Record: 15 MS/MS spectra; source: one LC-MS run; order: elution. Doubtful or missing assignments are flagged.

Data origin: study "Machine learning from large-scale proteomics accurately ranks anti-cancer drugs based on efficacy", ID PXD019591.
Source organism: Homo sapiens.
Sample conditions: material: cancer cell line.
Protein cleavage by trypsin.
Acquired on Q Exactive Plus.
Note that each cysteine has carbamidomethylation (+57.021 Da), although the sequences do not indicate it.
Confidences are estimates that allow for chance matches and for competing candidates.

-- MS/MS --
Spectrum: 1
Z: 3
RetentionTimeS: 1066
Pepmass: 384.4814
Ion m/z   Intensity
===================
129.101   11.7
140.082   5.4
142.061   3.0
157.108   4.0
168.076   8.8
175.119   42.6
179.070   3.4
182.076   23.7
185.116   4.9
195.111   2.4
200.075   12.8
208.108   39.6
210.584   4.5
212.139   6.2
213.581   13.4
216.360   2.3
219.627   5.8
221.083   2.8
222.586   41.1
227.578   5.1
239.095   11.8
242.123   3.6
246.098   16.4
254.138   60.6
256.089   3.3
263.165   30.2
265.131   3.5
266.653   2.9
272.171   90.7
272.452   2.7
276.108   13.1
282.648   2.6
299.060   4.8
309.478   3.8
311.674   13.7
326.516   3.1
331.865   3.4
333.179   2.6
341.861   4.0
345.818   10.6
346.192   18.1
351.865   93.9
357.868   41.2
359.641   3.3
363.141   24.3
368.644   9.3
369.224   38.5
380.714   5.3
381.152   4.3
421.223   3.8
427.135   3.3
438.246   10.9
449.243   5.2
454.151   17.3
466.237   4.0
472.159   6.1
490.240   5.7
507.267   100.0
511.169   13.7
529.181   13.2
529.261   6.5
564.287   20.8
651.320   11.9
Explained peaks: 175.12 = y1 +R; 272.17 = y2 +P; 369.22 = y3 +P; 185.12 = y3++; 472.16 = b4; 529.18 = b5 +G; 157.11 = y1-H2O; 438.25 = y4-H3PO4; 219.63 = y4-H3PO4++; 454.15 = b4-H2O; 227.58 = b4-H2O++; 511.17 = b5-H2O; 256.09 = b5-H2O++
Sequences that fit:
#1 HSCSGSS(+79.97)PPR: 90%
#2 HSCSGS(+79.97)SPPR: 5%
Too few site-determining ions to place the modification firmly.
Explained intensity: 26% | Source protein: Serine/arginine repetitive matrix protein 2 (SRRM2, Q9UQ35)

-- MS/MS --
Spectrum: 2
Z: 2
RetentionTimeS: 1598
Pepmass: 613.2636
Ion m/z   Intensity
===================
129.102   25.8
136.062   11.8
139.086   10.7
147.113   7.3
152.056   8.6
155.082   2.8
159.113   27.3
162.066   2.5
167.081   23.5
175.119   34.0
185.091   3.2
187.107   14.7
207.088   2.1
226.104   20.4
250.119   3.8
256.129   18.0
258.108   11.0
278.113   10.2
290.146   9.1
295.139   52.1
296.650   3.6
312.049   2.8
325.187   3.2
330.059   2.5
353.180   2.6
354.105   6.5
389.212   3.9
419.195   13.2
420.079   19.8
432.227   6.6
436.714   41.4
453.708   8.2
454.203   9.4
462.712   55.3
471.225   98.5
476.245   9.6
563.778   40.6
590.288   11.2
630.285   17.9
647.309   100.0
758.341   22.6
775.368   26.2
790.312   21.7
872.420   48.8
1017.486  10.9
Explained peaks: 175.12 = y1 +R; 290.15 = y2 +D; 389.21 = y3 +V; 476.25 = y4 +S; 590.29 = y5 +N; 647.31 = y6 +G; 775.37 = y7 +Q; 872.42 = y8 +P; 436.71 = y8++; 187.11 = b2 +SV; 354.11 = b3 +S(+79.97); 630.29 = y6-NH3; 758.34 = y7-NH3; 471.23 = y9-H3PO4++; 256.13 = b3-H3PO4; 353.18 = b4-H3PO4; 159.11 = a2
Sequences that fit:
#1 SVS(+79.97)PQGNSVDR: 99%
Explained intensity: 56% | Source protein: Neutrophil cytosol factor 4 (NCF4, Q15080)

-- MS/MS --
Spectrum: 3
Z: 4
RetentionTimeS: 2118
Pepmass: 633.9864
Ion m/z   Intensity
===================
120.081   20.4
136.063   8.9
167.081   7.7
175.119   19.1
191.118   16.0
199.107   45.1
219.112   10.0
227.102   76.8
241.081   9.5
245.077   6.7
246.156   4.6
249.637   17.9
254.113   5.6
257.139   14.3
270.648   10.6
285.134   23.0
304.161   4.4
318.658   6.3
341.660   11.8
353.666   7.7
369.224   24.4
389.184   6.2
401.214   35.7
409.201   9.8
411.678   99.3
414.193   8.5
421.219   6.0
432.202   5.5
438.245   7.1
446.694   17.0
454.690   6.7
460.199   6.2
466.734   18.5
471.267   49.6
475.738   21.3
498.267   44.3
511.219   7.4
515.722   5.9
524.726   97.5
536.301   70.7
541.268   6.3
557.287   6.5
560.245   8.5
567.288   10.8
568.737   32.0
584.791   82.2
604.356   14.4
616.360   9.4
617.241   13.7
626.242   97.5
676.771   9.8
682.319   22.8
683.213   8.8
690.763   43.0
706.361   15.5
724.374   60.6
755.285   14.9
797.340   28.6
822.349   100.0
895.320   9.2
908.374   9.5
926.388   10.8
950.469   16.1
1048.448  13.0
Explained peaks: 175.12 = y1 +R; 304.16 = y2 +E; 401.21 = y3 +P; 498.27 = y4 +P; 249.64 = y4++; 895.32 = y7 +DDS(+79.97); 285.13 = b2 +HF; 432.20 = b3 +F; 353.67 = b5++ +HH; 389.18 = b6++ +A; 446.69 = b7++ +D; 511.22 = b8++ +E; 568.74 = b9++ +D; 626.24 = b10++ +D; 690.76 = b11++ +E; 755.29 = b12++ +E; 567.29 = y5-H3PO4; 682.32 = y6-H3PO4; 341.66 = y6-H3PO4++; 797.34 = y7-H3PO4; 926.39 = y8-H3PO4; 414.19 = b3-H2O; 617.24 = b10-H2O++; 257.14 = a2; 120.08 = imm. F
Sequences that fit:
#1 HFFHHADEDDEEEDDS(+79.97)PPER: 99%
Explained intensity: 35% | Source protein: Inositol hexakisphosphate and diphosphoinositol-pentakisphosphate kinase 2 (PPIP5K2, O43314)

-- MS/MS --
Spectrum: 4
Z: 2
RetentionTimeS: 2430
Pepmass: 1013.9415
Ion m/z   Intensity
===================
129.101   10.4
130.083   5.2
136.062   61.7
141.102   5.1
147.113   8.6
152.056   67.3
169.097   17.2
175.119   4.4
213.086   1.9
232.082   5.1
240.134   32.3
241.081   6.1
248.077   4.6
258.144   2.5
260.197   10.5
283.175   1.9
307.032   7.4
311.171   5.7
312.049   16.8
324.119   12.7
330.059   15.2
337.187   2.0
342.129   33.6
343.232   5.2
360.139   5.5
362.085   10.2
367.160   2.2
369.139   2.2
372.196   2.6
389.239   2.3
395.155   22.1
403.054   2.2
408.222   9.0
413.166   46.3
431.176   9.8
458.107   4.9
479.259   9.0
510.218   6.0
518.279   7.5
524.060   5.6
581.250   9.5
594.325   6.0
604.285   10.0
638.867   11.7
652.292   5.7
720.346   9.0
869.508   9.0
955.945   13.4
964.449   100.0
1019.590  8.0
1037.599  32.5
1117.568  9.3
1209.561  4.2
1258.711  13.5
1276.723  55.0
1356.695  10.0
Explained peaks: 147.11 = y1 +K; 260.20 = y2 +L; 389.24 = y3 +E; 518.28 = y4 +E; 720.35 = y6 +SD; 129.10 = y1-H2O; 604.29 = b5-H3PO4; 1209.56 = b12-H3PO4
Sequences that fit:
#1 S(+79.97)QRYSGAYGASVSDEELK: 35%
#2 SQRYS(+79.97)GAYGASVSDEELK: 30%
#3 SQRYSGAYGAS(+79.97)VSDEELK: 25%
Too few site-determining ions to place the modification firmly.
Source protein: MICOS complex subunit MIC19 (CHCHD3, Q9NX63)

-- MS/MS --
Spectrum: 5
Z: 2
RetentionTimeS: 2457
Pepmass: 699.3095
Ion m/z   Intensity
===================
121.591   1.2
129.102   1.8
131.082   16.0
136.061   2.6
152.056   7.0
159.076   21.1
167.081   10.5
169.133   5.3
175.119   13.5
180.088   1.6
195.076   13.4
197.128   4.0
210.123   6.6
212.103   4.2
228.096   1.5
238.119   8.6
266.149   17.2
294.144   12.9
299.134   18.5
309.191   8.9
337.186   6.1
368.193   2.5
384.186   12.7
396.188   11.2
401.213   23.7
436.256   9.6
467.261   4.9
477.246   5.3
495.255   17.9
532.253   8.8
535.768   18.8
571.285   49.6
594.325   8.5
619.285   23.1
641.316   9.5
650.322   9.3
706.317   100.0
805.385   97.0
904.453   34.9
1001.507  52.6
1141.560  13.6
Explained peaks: 175.12 = y1 +R; 401.21 = y3 +PE; 532.25 = y4 +M; 619.29 = y5 +S; 706.32 = y6 +S; 805.39 = y7 +V; 904.45 = y8 +V; 1001.51 = y9 +P; 159.08 = b2 +SA; 384.19 = y3-NH3; 535.77 = y10-H3PO4++; 1141.56 = y11-H3PO4; 571.29 = y11-H3PO4++; 212.10 = b3-H2O; 299.13 = b4-H3PO4; 396.19 = b5-H3PO4; 495.26 = b6-H3PO4; 594.33 = b7-H3PO4; 131.08 = a2; 650.32 = prec-H3PO4++; 169.13 = internal PV-CO; 197.13 = internal PV
Sequences that fit:
#1 SAAS(+79.97)PVVSSMPER: 99%
Explained intensity: 81% | Source protein: Protein SON (SON, P18583)

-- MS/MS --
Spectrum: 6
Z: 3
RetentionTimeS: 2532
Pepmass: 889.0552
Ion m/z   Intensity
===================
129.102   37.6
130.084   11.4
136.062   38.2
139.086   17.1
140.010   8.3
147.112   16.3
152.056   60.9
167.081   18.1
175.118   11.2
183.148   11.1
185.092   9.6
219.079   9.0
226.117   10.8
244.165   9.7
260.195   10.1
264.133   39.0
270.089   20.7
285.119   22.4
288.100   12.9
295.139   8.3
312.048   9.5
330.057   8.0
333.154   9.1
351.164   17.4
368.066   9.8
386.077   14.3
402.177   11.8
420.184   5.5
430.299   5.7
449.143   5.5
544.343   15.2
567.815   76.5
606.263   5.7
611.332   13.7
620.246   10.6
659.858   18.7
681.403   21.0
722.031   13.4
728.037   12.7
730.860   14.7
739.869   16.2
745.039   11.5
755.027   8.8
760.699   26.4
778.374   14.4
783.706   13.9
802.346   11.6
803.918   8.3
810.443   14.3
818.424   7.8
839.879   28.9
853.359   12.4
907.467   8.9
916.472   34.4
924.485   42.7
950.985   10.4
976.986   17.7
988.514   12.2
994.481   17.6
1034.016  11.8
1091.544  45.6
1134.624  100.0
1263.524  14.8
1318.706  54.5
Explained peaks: 147.11 = y1 +K; 260.20 = y2 +I; 430.30 = y4 +GL; 544.34 = y5 +N; 681.40 = y6 +H; 810.44 = y7 +E; 924.49 = y8 +N; 1134.62 = y10 +PI; 567.82 = y10++; 611.33 = y11++ +S; 1318.71 = y12 +P; 659.86 = y12++; 739.87 = y13++ +C; 803.92 = y14++ +K; 916.47 = y16++ +PQ; 760.70 = y20+++; 219.08 = b2 +MS; 386.08 = b3 +S(+79.97); 129.10 = y1-H2O; 130.08 = y1-NH3; 907.47 = y8-NH3; 730.86 = y13-H2O++; 950.99 = y17-H3PO4++; 1091.54 = y20-H3PO4++; 288.10 = b3-H3PO4; 368.07 = b3-H2O; 167.08 = internal PS-H2O; 185.09 = internal PS; 226.12 = internal PQ; 449.14 = internal SS(+79.97)PP
Sequences that fit:
#1 MSS(+79.97)PPSS(+79.97)PQKCPSPINEHNGLIK: 95%
Explained intensity: 56% | Source protein: Fibronectin type-III domain-containing protein 3A (FNDC3A, Q9Y2H6)

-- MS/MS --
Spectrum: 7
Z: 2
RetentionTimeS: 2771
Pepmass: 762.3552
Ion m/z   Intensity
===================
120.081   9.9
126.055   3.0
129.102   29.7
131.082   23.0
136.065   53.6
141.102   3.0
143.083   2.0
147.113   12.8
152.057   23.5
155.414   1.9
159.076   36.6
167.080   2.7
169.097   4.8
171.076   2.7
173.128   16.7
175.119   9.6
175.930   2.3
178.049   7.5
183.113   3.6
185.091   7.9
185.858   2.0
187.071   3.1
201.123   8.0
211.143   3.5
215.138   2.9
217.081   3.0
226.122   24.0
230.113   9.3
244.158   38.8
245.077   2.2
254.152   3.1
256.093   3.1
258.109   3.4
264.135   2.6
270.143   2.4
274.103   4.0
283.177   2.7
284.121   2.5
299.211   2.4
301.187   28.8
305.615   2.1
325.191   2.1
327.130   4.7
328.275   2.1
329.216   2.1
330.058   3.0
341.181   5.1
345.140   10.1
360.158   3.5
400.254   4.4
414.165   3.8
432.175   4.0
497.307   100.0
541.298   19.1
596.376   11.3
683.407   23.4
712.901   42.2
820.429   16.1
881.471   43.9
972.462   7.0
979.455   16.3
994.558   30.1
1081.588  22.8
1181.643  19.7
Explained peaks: 147.11 = y1 +K; 301.19 = y3 +GP; 400.25 = y4 +V; 497.31 = y5 +P; 596.38 = y6 +V; 683.41 = y7 +S; 979.46 = y9 +S(+79.97)E; 159.08 = b2 +SA; 230.11 = b3 +A; 345.14 = b4 +D; 432.18 = b5 +S; 129.10 = y1-H2O; 283.18 = y3-H2O; 881.47 = y9-H3PO4; 994.56 = y10-H3PO4; 1081.59 = y11-H3PO4; 541.30 = y11-H3PO4++; 327.13 = b4-H2O; 414.17 = b5-H2O; 131.08 = a2; 143.08 = internal AA; 173.13 = internal SI-CO; 183.11 = internal SI-H2O; 187.07 = internal AD; 201.12 = internal SI; 217.08 = internal ES; 254.15 = internal PVG; 256.09 = internal ADS-H2O; 258.11 = internal AAD; 274.10 = internal ADS
Sequences that fit:
#1 SAADSIS(+79.97)ESVPVGPK: 98%
Explained intensity: 60% | Source protein: Ubiquitin carboxyl-terminal hydrolase 5 (USP5, P45974)

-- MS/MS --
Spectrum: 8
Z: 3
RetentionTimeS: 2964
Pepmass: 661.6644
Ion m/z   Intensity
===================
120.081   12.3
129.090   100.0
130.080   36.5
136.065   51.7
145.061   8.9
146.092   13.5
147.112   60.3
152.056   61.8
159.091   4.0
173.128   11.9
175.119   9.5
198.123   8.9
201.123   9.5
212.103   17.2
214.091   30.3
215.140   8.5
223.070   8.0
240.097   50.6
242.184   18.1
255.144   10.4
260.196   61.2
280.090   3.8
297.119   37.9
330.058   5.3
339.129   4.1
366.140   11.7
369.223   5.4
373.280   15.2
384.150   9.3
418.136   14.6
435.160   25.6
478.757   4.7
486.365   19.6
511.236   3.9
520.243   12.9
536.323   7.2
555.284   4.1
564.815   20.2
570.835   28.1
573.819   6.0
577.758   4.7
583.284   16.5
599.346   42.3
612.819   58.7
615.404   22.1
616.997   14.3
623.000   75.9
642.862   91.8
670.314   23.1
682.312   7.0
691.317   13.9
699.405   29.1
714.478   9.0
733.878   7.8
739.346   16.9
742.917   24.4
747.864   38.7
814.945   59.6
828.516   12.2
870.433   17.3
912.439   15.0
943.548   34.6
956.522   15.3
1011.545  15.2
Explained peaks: 147.11 = y1 +K; 260.20 = y2 +L; 373.28 = y3 +I; 486.37 = y4 +L; 615.40 = y5 +E; 714.48 = y6 +V; 828.52 = y7 +N; 943.55 = y8 +D; 536.32 = y9++ +K; 242.18 = y2-H2O; 570.84 = y10-H3PO4++; 599.35 = y11-H3PO4++; 642.86 = y12-H3PO4++; 699.41 = y13-H3PO4++; 742.92 = y14-H3PO4++; 814.95 = y16-H3PO4++; 240.10 = b2-NH3; 297.12 = b3-NH3; 384.15 = b4-NH3; 583.28 = b6-H2O; 670.31 = b7-H2O; 145.06 = internal GS; 173.13 = internal SL-CO; 201.12 = internal SL
Sequences that fit:
#1 QQGSSLSGS(+79.97)KDNVELILK: 98%
Explained intensity: 47% | Source protein: ARF GTPase-activating protein GIT2 (GIT2, Q14161)

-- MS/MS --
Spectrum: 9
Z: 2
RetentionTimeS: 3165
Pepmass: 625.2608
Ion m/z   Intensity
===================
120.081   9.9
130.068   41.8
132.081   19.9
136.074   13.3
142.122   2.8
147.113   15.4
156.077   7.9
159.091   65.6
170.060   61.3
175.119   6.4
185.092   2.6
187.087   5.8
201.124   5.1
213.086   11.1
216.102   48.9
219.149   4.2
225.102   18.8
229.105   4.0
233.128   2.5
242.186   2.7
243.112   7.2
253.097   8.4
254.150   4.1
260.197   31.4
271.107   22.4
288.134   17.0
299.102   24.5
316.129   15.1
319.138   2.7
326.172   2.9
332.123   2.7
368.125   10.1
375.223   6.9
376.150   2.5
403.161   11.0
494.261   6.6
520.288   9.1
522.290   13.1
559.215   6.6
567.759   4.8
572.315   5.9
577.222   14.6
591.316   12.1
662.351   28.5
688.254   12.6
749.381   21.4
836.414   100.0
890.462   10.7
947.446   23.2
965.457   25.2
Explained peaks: 147.11 = y1 +K; 260.20 = y2 +L; 375.22 = y3 +D; 522.29 = y4 +F; 316.13 = b2 +WE; 403.16 = b3 +S; 242.19 = y2-H2O; 591.32 = y5-H3PO4; 662.35 = y6-H3PO4; 749.38 = y7-H3PO4; 836.41 = y8-H3PO4; 965.46 = y9-H3PO4; 288.13 = a2; 120.08 = imm. F; 159.09 = imm. W
Sequences that fit:
#1 WESSAS(+79.97)FDLK: 95%
Explained intensity: 46% | Source protein: Rho guanine nucleotide exchange factor 18 (ARHGEF18, Q6ZSZ5)

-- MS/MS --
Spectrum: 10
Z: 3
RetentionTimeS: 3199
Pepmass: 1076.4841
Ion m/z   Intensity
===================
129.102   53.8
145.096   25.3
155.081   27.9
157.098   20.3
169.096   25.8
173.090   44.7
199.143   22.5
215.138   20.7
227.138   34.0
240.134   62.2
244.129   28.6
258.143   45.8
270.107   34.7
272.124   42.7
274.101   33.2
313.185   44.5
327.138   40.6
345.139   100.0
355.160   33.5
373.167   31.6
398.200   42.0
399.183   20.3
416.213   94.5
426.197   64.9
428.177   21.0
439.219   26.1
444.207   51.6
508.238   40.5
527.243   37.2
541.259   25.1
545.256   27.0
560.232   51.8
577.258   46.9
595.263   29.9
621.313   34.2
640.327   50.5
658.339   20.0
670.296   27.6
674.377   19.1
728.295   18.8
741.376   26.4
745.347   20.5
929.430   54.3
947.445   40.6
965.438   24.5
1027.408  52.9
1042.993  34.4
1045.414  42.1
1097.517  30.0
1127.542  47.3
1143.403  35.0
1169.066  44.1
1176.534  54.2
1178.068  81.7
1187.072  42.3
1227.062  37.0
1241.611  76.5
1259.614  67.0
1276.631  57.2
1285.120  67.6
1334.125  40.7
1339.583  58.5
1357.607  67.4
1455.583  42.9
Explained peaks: 439.22 = y3 +YEK; 1143.40 = y9; 1455.58 = y12 +PSK; 728.30 = y12++; 173.09 = b2 +AT; 345.14 = b4 +DG; 444.21 = b5 +V; 545.26 = b6 +T; 658.34 = b7 +L; 129.10 = y1-H2O; 258.14 = y2-H2O; 508.24 = y4-H3PO4; 595.26 = y5-H3PO4; 1045.41 = y9-H3PO4; 1357.61 = y12-H3PO4; 929.43 = y17-H3PO4++; 155.08 = b2-H2O; 270.11 = b3-H2O; 426.20 = b5-H2O; 527.24 = b6-H2O; 640.33 = b7-H2O; 741.38 = b8-H2O; 145.10 = a2; 416.21 = a5; 272.12 = internal DGV; 274.10 = internal TDG; 313.19 = internal PSK
Sequences that fit:
#1 ATDGVTLTGINQTGDQSLPSKPSS(+79.97)VSS(+79.97)YEK: 45%
#2 ATDGVTLTGINQTGDQSLPSKPS(+79.97)SVSS(+79.97)YEK: 30%
#3 ATDGVTLTGINQTGDQSLPSKPSS(+79.97)VS(+79.97)SYEK: 5%
#4 ATDGVTLTGINQTGDQSLPSKPS(+79.97)SVS(+79.97)SYEK: 5%
Too few site-determining ions to place the modification firmly.
Source protein: Isoform 2 of Protein kinase C and casein kinase substrate in neurons protein 2 (PACSIN2, Q9UNF0-2)

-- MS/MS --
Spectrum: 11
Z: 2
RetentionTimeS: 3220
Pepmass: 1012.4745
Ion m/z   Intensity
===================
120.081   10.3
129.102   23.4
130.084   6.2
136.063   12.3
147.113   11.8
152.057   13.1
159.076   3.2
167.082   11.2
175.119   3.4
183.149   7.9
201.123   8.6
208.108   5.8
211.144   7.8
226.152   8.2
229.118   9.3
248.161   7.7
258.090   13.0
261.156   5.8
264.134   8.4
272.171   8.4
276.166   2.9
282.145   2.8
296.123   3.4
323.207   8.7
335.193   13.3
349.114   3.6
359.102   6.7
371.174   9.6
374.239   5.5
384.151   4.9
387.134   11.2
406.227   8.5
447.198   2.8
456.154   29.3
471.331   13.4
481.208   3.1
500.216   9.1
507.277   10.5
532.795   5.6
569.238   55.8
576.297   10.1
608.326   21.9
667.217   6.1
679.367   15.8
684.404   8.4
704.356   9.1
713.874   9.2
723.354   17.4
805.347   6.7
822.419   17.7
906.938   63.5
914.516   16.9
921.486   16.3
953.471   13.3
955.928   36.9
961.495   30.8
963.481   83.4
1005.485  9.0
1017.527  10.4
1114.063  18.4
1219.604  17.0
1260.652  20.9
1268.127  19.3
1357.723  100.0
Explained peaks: 147.11 = y1 +K; 248.16 = y2 +T; 335.19 = y3 +S; 406.23 = y4 +A; 507.28 = y5 +T; 608.33 = y6 +T; 723.35 = y7 +D; 822.42 = y8 +V; 921.49 = y9 +V; 1357.72 = y13; 679.37 = y13++; 955.93 = y17++; 211.14 = b2 +IP; 371.17 = b3 +C; 500.22 = b4 +E; 667.22 = b5 +S(+79.97); 129.10 = y1-H2O; 130.08 = y1-NH3; 713.87 = y14-H3PO4++; 906.94 = y17-H3PO4++; 569.24 = b5-H3PO4; 183.15 = a2; 963.48 = prec-H3PO4++; 159.08 = internal AS; 201.12 = internal EV-CO; 229.12 = internal EV; 258.09 = internal PC; 387.13 = internal PCE
Sequences that fit:
#1 IPCES(+79.97)PPLEVVDTTASTK: 90%
Explained intensity: 62% | Source protein: Proliferation marker protein Ki-67 (MKI67, P46013)

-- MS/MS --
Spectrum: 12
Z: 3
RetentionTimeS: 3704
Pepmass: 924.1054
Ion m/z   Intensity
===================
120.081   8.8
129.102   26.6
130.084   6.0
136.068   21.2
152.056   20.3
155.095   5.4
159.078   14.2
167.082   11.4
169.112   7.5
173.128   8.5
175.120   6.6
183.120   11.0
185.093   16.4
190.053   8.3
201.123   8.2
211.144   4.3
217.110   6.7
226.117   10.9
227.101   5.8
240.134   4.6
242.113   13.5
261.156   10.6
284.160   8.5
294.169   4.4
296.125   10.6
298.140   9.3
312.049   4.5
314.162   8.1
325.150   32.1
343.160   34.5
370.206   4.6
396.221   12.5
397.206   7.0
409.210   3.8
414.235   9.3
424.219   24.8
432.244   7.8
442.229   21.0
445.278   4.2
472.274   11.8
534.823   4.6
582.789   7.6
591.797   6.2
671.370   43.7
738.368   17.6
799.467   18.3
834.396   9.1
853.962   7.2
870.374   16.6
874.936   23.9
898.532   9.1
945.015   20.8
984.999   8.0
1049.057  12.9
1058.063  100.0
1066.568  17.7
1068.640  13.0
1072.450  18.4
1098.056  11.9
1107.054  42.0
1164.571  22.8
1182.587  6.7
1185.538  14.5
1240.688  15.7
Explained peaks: 261.16 = y2 +NK; 445.28 = y4 +AL; 671.37 = y6 +PE; 799.47 = y7 +K; 898.53 = y8 +V; 1068.64 = y10 +GL; 534.82 = y10++; 1240.69 = y12 +GD; 159.08 = b2 +TG; 129.10 = y1-H2O; 130.08 = y1-NH3; 853.96 = y16-H3PO4++; 1107.05 = y20-H3PO4++; 242.11 = b3-H2O; 343.16 = b4-H2O; 442.23 = b5-H2O; 298.14 = internal PEA; 120.08 = imm. F
Sequences that fit:
#1 TGTTVPES(+79.97)IHS(+79.97)FIGDGLVKPEALNK: 85%
Explained intensity: 33% | Source protein: Serine/threonine-protein kinase mTOR (MTOR, P42345)

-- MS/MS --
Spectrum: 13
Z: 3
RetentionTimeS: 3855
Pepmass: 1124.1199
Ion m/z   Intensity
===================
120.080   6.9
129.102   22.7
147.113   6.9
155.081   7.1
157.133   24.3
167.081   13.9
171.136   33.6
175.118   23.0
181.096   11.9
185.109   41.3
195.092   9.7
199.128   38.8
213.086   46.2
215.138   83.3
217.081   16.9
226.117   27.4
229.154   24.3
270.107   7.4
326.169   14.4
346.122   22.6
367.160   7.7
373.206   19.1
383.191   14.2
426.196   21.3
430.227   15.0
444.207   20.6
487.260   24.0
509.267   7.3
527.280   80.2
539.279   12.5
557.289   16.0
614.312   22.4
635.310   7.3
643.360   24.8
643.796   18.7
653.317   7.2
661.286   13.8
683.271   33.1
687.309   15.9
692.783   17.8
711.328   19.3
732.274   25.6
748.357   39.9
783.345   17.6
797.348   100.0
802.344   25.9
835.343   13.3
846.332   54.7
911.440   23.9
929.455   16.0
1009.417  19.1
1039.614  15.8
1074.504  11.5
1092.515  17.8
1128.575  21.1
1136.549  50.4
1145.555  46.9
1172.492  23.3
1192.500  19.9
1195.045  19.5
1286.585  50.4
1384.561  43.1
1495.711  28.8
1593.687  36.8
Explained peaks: 147.11 = y1 +K; 373.21 = y3 +PE; 430.23 = y4 +G; 527.28 = y5 +P; 614.31 = y6 +S; 1009.42 = y9 +S(+79.97)LD; 1172.49 = y10 +Y; 1384.56 = y12 +PD; 692.78 = y12++; 835.34 = y15++ +PTS; 661.29 = b6; 129.10 = y1-H2O; 509.27 = y5-H2O; 711.33 = y7-H2O; 911.44 = y9-H3PO4; 1074.50 = y10-H3PO4; 1286.59 = y12-H3PO4; 643.80 = y12-H3PO4++; 687.31 = y13-H3PO4++; 383.19 = b4-H2O; 157.13 = a2; 346.12 = internal SEE
Sequences that fit:
#1 ALSEEMADTLEEGSAS(+79.97)PTSPDYS(+79.97)LDSPGPEK: 25%
#2 ALSEEMADTLEEGSAS(+79.97)PTSPDYSLDS(+79.97)PGPEK: 20%
#3 ALSEEMADT(+79.97)LEEGSASPTSPDYS(+79.97)LDSPGPEK: 15%
#4 ALSEEMADT(+79.97)LEEGSASPTSPDYSLDS(+79.97)PGPEK: 10%
Too few site-determining ions to place the modification firmly.

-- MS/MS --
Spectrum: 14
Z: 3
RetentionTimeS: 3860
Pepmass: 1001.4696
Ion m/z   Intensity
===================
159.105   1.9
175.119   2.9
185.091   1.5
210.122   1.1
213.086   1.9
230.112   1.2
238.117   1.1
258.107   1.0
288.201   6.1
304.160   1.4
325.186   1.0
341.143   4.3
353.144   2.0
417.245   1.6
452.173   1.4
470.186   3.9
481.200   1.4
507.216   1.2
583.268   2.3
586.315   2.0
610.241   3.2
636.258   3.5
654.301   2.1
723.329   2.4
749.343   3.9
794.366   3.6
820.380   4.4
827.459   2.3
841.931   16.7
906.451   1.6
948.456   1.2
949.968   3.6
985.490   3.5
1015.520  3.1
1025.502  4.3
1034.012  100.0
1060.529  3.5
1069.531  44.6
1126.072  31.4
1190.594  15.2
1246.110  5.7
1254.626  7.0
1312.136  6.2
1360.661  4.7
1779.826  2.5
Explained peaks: 175.12 = y1 +R; 288.20 = y2 +I; 417.25 = y3 +E; 1015.52 = y8; 586.32 = y9++ +R; 841.93 = y13++; 906.45 = y14++ +E; 949.97 = y15++ +S; 985.49 = y16++ +A; 1034.01 = y17++ +P; 1069.53 = y18++ +A; 1126.07 = y19++ +L; 1190.59 = y20++ +E; 1254.63 = y21++ +Q; 1312.14 = y22++ +D; 1360.66 = y23++ +P; 1025.50 = y17-NH3++; 1060.53 = y18-H2O++; 1246.11 = y21-NH3++; 185.09 = b2-H3PO4; 213.09 = internal PD; 230.11 = internal QE-CO; 258.11 = internal QE; 341.14 = internal PDQ; 470.19 = internal PDQE; 583.27 = internal PDQEL
Sequences that fit:
#1 TT(+79.97)PDQELAPASEPVWERPWSVEEIR: 80%
#2 T(+79.97)TPDQELAPASEPVWERPWSVEEIR: 15%
Too few site-determining ions to place the modification firmly.
Source protein: WASH complex subunit 2A (WASHC2A, Q641Q2)

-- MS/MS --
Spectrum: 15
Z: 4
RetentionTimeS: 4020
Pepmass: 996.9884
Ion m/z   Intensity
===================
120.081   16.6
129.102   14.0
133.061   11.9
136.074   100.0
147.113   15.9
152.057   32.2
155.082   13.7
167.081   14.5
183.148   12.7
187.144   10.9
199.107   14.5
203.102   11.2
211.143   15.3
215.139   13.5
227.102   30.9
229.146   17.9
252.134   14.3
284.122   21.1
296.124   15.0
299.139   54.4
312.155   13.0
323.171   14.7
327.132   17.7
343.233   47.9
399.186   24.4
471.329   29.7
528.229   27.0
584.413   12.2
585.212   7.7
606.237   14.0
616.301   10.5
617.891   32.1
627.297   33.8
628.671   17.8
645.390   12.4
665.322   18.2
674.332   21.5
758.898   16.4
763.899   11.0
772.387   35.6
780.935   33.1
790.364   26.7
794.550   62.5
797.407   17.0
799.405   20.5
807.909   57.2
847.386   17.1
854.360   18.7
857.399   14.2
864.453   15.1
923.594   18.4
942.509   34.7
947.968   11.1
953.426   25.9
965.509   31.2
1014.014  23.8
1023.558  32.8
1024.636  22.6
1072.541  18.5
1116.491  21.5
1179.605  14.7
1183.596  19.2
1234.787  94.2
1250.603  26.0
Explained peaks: 147.11 = y1 +K; 343.23 = y3 +PV; 471.33 = y4 +K; 584.41 = y5 +I; 794.55 = y7 +PI; 923.59 = y8 +E; 1024.64 = y9 +T; 1234.79 = y11 +PL; 617.89 = y11++; 1072.54 = y18++; 1179.61 = y20++ +TI; 327.13 = b2 +YY; 854.36 = b7; 953.43 = b8 +V; 1116.49 = b9 +Y; 129.10 = y1-H2O; 1014.01 = y17-H2O++; 1023.56 = y18-H3PO4++; 299.14 = a2; 155.08 = internal GP; 183.15 = internal PL-CO; 187.14 = internal TI-CO; 199.11 = internal PT; 211.14 = internal PL; 215.14 = internal TI; 227.10 = internal PE; 284.12 = internal GPE; 399.19 = internal PTAE; 528.23 = internal PTAEE; 627.30 = internal PTAEEV; 136.07 = imm. Y
Sequences that fit:
#1 YYPTAEEVYGPEVETIVQEEDT(+79.97)QPLTEPIIKPVK: 85%
#2 YYPTAEEVYGPEVET(+79.97)IVQEEDTQPLTEPIIKPVK: 5%
Too few site-determining ions to place the modification firmly.
Explained intensity: 58% | Source protein: 116 kDa U5 small nuclear ribonucleoprotein component (EFTUD2, Q15029)